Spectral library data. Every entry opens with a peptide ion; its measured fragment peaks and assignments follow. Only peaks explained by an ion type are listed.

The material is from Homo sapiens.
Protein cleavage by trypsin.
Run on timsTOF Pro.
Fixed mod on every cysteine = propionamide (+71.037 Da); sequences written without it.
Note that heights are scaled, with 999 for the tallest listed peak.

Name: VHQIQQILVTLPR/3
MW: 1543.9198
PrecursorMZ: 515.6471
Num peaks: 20
237.136 51 b2
255.142 51 y2-NH3
348.171 59 b3-NH3
359.191 39 b6-NH3^2+
365.194 297 b3
367.699 82 b6^2+
370.206 79 internal-QIQ
385.261 114 y3
478.276 413 b4
486.305 613 y4
567.355 48 y5-H2O
585.373 924 y5
606.338 342 b5
698.456 999 y6
717.366 41 b6-NH3
734.396 585 b6
811.532 135 y7
830.447 55 b7-NH3
847.476 360 b7
960.570 102 b8
Posterior probability: 99%